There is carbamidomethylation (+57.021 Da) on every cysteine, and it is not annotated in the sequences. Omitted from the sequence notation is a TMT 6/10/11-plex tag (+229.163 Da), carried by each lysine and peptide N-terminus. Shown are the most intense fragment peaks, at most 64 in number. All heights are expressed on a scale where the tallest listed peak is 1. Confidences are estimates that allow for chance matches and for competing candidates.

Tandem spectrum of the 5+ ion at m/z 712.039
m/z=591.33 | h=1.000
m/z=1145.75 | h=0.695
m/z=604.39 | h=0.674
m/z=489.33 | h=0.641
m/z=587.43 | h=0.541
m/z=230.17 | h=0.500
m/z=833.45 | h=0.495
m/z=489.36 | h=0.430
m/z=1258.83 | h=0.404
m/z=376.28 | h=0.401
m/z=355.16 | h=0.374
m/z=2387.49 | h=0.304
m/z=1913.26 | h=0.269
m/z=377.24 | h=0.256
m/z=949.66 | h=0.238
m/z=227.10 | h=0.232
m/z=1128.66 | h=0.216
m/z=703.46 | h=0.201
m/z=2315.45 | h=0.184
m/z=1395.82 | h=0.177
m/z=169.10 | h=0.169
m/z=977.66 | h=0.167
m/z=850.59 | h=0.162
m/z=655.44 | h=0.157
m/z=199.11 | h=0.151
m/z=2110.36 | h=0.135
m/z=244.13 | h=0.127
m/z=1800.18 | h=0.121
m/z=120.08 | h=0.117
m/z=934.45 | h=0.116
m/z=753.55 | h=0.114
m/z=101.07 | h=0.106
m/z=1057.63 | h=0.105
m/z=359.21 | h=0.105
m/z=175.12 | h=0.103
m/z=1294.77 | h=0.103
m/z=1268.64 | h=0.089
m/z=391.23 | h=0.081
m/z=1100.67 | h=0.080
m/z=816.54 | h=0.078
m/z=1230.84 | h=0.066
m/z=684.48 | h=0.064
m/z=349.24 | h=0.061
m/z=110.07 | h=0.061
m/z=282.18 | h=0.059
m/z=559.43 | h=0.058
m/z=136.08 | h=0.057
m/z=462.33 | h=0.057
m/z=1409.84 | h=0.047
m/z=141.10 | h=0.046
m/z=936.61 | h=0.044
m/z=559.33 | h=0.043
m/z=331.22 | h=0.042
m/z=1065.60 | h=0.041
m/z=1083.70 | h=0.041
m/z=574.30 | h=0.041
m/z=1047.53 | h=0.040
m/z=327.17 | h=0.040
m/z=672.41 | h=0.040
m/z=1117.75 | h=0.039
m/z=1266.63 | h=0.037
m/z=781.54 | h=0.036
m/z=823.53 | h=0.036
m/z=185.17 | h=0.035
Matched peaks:
m/z 376.28: y1+
m/z 489.36: y2+
m/z 604.39: y3+
m/z 703.46: y4+
m/z 816.54: y5+
m/z 587.43: b1+
m/z 684.48: b2+
m/z 781.54: b3+
m/z 977.66: b5+
m/z 489.33: b5++
m/z 1145.75: b7+
m/z 1258.83: b8+
m/z 1800.18: b11+
m/z 1913.26: b12+
m/z 2315.45: b16+
m/z 559.43: a1+
m/z 753.55: a3+
m/z 949.66: a5+
m/z 1117.75: a7+
m/z 1230.84: a8+
m/z 141.10: internal-PA-CO
m/z 169.10: internal-PA
m/z 199.11: internal-PT
m/z 227.10: internal-PE
m/z 282.18: internal-PAL
m/z 355.16: internal-PEQ
m/z 391.23: internal-PPPV
m/z 559.33: internal-PPPVPA
m/z 655.44: internal-LPSK
m/z 823.53: internal-PALPSK
m/z 101.07: imm(Q)
m/z 120.08: imm(F)
m/z 230.17: cleaved tag
Putative peptide: KPPPVPALPSKLPTFGAPEQLVDLK (confidence 0.99)
PTMs: only the fixed ones
Chemical formula: C157[13C]16H283N33[15N]4O41
Backbone bonds with an ion: 14 of 24
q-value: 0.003
From protein: E3 ubiquitin/ISG15 ligase TRIM25 (TRIM25, Q14258)
Protein's organism: Homo sapiens
Neutral mass: 3555.159 Da

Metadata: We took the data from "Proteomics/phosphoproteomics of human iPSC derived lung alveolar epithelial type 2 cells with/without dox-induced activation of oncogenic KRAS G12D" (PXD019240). The analysed material came from Homo sapiens. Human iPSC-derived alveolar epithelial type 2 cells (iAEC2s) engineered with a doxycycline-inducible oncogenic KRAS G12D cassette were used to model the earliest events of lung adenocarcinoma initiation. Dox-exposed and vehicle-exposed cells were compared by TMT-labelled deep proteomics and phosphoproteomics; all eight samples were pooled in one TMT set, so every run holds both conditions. Conditions of this sample: strain: iPSC line with NKX2-1 GFP and SFTPC tdTomato reporters; material: iPSC-derived alveolar epithelial type 2 cells; genotype: doxycycline-inducible KRAS G12D in AAVS1; extract: whole proteome; tmt mix: doxycycline vs vehicle. Proteins were subjected to digestion with trypsin. Instrument of acquisition: Q Exactive HF-X. Where isotope peaks gave a fragment's charge, it was converted to its singly charged m/z.